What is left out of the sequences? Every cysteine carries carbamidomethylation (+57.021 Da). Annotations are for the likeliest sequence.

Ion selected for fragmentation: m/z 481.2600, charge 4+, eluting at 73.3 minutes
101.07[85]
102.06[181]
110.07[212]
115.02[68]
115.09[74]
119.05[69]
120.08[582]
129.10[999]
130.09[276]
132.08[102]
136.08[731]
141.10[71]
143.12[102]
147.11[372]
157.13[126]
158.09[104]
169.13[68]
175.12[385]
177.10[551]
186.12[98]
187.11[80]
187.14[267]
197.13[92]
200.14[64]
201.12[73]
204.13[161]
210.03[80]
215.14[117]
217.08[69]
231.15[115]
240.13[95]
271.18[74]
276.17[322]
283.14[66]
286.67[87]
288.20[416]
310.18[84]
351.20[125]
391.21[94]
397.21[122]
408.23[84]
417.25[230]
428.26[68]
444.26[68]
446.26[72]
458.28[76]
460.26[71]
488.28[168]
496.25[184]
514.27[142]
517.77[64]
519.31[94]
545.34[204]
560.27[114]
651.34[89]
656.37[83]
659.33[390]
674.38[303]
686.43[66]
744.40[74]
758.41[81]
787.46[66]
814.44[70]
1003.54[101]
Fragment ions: {"102.06": "E immonium", "120.08": "F immonium", "158.09": "y1-17", "175.12": "y1", "271.18": "y2-17", "286.67": "b5-18^2", "288.20": "y2", "391.21": "b3", "417.25": "y3", "460.26": "b8^2", "517.77": "b9^2", "519.31": "b4", "545.34": "y4", "656.37": "y5-18", "674.38": "y5", "744.40": "b13-18^2", "787.46": "y6", "1003.54": "y8"}
Leading candidate: RFSKADTIDTIEKEIR, strong, 90%
Modifications: none; Backbone bonds with an ion: 10 of 15; From protein: Ubiquitin carboxyl-terminal hydrolase 15 (USP15, Q9Y4E8); Position in protein: 151-166; Organism: Homo sapiens

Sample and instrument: In terms of species, the sample is from Homo sapiens. Recorded for this sample: material: peripheral blood mononuclear cells; treatment: inflammatory stimulation; extract: cytoplasmic protein fraction; method: Q Exactive, shotgun LC-MS/MS. The proteins underwent trypsin digestion. Note that fragmentation was by HCD.